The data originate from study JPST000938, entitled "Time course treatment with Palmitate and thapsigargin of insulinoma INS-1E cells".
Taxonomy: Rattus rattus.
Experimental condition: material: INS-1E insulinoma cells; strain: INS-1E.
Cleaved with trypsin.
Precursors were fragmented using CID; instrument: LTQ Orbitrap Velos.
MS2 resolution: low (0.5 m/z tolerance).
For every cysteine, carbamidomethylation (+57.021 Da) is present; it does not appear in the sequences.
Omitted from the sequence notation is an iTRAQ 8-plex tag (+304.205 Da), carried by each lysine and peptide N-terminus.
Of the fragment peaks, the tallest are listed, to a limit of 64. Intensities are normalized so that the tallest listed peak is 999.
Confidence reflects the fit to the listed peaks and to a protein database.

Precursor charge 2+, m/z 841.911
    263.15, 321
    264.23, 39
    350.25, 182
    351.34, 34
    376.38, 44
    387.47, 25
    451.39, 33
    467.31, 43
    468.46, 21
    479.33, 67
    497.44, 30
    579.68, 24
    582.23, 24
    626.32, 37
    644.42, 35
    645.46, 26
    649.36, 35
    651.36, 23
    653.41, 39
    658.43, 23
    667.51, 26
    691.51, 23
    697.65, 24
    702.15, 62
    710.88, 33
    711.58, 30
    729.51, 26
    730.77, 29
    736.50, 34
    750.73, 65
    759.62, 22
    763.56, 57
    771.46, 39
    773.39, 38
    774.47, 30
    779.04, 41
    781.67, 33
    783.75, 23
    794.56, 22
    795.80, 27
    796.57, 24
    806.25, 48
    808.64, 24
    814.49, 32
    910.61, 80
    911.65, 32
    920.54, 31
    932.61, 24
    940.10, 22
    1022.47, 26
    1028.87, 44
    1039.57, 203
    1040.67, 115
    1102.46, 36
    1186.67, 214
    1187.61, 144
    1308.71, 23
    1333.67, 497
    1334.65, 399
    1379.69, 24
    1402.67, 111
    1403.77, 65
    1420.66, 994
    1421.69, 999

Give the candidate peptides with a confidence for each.
ACLNFEFFSPF
Probability correct: 99%

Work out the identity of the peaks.
263.15 -> y2 | 350.25 -> y3 | 351.34 -> y3 isotope | 376.38 -> b1 | 479.33 -> y4-H2O | 497.44 -> y4 | 626.32 -> y5-H2O | 644.42 -> y5 | 649.36 -> b3 | 763.56 -> b4 | 773.39 -> y6 | 910.61 -> b5 | 911.65 -> b5 isotope | 920.54 -> y7 | 1022.47 -> b6-NH3 | 1039.57 -> b6 | 1040.67 -> b6 isotope | 1186.67 -> b7 | 1187.61 -> b7 isotope | 1333.67 -> b8 | 1334.65 -> b8 isotope | 1402.67 -> b9-H2O | 1420.66 -> b9 | 1421.69 -> b9 isotope

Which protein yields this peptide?
Insulin-degrading enzyme (Ide, P35559, Rattus norvegicus), residues 572 to 582.